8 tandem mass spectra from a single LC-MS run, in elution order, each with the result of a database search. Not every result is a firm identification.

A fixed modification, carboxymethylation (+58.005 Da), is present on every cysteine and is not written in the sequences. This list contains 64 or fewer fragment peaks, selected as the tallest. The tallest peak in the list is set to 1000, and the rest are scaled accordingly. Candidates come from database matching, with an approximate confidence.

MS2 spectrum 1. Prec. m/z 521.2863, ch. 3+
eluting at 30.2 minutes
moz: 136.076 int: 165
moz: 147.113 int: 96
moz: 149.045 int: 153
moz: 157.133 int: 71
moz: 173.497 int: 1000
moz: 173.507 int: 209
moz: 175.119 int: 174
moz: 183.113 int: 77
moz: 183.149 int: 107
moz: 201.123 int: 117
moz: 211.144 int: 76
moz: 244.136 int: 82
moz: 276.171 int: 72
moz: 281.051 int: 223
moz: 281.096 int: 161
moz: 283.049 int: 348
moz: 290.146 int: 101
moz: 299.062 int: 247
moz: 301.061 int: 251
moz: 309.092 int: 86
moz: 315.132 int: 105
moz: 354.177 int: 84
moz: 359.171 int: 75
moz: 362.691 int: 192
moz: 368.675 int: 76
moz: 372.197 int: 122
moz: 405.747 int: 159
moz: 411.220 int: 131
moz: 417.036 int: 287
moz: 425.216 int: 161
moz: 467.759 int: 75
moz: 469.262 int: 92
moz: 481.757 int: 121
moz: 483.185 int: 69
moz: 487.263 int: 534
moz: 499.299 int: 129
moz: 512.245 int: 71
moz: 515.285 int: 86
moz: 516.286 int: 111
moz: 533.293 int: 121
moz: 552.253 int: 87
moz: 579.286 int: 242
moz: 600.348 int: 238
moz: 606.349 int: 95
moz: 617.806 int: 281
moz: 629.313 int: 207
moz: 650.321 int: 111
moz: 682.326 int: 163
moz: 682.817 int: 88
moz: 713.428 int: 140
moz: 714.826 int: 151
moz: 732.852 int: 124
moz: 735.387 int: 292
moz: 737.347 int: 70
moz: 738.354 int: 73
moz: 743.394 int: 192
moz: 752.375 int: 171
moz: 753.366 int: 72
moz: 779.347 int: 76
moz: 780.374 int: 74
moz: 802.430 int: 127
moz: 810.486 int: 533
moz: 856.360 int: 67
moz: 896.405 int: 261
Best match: HKDGSNLPILPSQR [good]
Ions assigned: y1 (175.119) | y4²⁺ (244.136) | y3-H2O (372.197) | y7²⁺ (405.747) | b8²⁺ (425.216) | b9²⁺ (481.757) | y4 (487.263) | precursor-H2O³⁺ (515.285) | y5 (600.348) | y6 (713.428) | b7 (752.375) | y7 (810.486)

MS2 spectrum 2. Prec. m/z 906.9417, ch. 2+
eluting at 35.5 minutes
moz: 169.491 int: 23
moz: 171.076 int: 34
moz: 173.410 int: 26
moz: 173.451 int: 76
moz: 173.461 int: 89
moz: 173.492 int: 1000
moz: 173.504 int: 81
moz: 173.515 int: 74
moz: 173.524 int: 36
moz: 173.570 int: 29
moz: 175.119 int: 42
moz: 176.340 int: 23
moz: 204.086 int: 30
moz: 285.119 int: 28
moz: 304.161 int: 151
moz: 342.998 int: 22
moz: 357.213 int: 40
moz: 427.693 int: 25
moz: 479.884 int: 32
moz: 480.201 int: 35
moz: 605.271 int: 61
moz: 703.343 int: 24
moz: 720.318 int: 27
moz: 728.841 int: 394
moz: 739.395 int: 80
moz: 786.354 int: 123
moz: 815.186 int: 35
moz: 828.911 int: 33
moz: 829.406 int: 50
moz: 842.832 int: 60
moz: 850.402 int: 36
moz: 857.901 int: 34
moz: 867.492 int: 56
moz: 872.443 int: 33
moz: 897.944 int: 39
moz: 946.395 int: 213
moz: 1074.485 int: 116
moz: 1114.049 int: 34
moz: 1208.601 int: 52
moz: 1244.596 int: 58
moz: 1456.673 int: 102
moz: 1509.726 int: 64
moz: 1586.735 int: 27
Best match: IKDPDAVKPEDWDER [firm]
Ions assigned: y1 (175.119) | y2 (304.161) | b3 (357.213) | y4 (605.271) | y12-NH3²⁺ (720.318) | y12²⁺ (728.841) | b7 (739.395) | y13²⁺ (786.354) | y14²⁺ (850.402) | b8 (867.492) | precursor-H2O²⁺ (897.944) | y7 (946.395) | y8 (1074.485) | b11 (1208.601) | y10 (1244.596) | y12 (1456.673) | b13 (1509.726)

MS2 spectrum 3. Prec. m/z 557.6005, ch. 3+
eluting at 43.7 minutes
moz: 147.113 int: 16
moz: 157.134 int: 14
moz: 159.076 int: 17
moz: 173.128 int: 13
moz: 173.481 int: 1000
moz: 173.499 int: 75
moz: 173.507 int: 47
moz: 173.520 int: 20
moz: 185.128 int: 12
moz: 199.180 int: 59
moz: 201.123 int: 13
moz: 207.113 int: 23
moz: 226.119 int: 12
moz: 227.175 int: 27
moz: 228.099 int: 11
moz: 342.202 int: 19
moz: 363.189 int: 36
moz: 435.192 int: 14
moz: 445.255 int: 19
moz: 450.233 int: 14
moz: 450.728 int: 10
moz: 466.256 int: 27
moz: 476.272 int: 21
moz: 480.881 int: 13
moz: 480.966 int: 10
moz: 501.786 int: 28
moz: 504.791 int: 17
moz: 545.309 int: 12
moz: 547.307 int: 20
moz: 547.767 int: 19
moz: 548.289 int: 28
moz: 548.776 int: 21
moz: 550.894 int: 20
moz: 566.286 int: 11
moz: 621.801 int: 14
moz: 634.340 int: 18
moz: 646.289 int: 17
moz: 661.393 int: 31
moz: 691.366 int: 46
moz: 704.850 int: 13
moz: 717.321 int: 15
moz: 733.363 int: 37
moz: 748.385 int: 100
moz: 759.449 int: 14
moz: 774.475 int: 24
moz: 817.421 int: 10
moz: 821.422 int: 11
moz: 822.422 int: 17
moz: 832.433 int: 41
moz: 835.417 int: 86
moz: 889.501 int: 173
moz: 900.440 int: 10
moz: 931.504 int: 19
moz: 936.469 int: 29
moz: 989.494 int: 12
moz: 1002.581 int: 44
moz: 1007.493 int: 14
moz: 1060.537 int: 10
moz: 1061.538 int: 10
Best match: GTSFEAAATSGGSAISEK [firm]
Ions assigned: y1 (147.113) | b2 (159.076) | b3-H2O (228.099) | y3 (363.189) | y4 (476.272) | y5 (547.307) | y13-H2O²⁺ (566.286) | y6 (634.340) | b7-H2O (646.289) | y7 (691.366) | b8-H2O (717.321) | y8 (748.385) | y9-H2O (817.421) | y9 (835.417) | y10 (936.469) | y11-H2O (989.494) | y11 (1007.493) | y12-H2O (1060.537) | y12-H2O isotope (1061.538)

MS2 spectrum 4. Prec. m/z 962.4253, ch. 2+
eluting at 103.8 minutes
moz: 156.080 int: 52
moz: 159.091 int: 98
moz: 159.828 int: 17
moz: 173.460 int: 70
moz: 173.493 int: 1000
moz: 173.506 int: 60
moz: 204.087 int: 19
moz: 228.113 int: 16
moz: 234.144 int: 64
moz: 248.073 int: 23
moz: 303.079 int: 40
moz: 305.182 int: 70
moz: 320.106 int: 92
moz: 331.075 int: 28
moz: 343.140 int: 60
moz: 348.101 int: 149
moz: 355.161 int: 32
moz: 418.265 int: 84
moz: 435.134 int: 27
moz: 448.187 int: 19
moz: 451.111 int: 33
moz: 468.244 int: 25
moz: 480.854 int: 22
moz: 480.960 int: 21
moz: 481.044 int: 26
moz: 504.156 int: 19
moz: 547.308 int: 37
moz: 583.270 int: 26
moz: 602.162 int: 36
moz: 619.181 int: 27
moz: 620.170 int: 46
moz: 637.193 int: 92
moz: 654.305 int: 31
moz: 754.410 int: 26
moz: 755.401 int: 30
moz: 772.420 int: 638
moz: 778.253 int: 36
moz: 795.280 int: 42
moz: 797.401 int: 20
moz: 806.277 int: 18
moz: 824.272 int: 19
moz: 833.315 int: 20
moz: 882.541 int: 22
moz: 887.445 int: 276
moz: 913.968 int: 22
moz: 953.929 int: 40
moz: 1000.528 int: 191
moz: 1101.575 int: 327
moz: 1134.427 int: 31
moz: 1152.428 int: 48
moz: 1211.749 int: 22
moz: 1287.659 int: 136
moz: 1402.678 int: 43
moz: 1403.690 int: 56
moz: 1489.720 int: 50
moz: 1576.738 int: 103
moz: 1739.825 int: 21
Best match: WCSSDWTLDPQELASK [firm]
Ions assigned: imm W (159.091) | y2 (234.144) | y3 (305.182) | a2 (320.106) | b2 (348.101) | int(PQE) (355.161) | y4 (418.265) | b3 (435.134) | int(CSSD) (451.111) | int(PQEL) (468.244) | b4-H2O (504.156) | y5 (547.308) | b5-H2O (619.181) | b5 (637.193) | y7-H2O (754.410) | y7-NH3 (755.401) | y7 (772.420) | y8 (887.445) | y9 (1000.528) | y10 (1101.575) | b9-H2O (1134.427) | b9 (1152.428) | y11 (1287.659) | y12 (1402.678) | y12 isotope (1403.690) | y13 (1489.720) | y14 (1576.738)

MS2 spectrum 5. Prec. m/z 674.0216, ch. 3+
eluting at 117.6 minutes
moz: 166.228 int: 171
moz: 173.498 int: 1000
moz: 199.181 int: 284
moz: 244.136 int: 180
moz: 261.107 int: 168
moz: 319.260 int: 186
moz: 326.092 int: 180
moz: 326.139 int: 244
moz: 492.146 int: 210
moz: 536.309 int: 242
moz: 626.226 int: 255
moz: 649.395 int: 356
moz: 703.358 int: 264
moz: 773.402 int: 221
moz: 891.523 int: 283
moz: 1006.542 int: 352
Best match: LINSQSELEDEILFLEK [good]
Ions assigned: a2 (199.181) | y4 (536.309) | y5 (649.395) | y7 (891.523) | y8 (1006.542)

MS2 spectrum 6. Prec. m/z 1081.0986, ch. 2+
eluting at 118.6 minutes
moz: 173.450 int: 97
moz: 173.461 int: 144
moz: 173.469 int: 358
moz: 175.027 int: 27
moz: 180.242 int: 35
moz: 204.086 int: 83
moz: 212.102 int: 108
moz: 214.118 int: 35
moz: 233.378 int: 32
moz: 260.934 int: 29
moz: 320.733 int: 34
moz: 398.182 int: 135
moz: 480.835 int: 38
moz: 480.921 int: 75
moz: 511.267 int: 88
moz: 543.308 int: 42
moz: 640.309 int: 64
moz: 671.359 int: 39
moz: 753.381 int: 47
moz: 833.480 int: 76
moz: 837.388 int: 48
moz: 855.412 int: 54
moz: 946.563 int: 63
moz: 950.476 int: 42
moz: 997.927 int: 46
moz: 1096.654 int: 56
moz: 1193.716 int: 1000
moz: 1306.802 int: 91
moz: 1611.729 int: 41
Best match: EISQPNWIPPPEVTLVLTK [tentative]
Ions assigned: int(PN) (212.102) | int(PNW) (398.182) | int(PNWI) (511.267) | b7-H2O (837.388) | b7 (855.412) | b8-H2O (950.476) | y10 (1096.654) | y11 (1193.716) | y12 (1306.802)

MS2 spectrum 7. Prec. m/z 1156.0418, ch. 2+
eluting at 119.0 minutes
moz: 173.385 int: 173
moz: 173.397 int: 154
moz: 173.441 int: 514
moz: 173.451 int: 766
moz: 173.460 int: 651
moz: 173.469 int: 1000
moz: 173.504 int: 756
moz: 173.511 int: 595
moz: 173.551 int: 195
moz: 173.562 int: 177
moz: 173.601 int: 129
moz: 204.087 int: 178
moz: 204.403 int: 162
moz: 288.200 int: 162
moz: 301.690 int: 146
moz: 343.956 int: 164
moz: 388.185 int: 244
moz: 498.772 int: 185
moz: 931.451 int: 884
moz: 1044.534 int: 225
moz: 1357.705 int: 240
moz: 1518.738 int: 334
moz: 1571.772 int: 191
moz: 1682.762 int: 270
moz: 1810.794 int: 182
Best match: STQALEYCAELLGLDQDDLR [good]
Ions assigned: y2 (288.200) | b4 (388.185) | y8 (931.451) | y9 (1044.534) | y12 (1357.705) | y13 (1518.738) | y15 (1810.794)

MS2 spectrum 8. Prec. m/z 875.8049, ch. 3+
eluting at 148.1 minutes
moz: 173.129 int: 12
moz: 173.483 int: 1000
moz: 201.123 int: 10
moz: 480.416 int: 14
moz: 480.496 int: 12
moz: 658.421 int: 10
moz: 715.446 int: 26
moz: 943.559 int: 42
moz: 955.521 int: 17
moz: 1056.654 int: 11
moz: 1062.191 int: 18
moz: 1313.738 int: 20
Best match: TVASPDVTLEEAVEQIDIGGVTLLR [good]
Ions assigned: a2 (173.129) | b2 (201.123) | y6 (658.421) | y7 (715.446) | y9 (943.559) | y10 (1056.654) | y12 (1313.738)

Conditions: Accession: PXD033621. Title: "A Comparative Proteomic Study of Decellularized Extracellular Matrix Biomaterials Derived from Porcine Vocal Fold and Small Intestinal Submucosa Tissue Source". The sample derives from Sus scrofa. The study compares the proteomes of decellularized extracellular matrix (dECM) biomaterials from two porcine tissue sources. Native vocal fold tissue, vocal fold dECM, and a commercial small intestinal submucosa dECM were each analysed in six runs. Experimental condition: material: vocal fold; treatment: decellularized. The protease used was trypsin. Instrument | Orbitrap Fusion.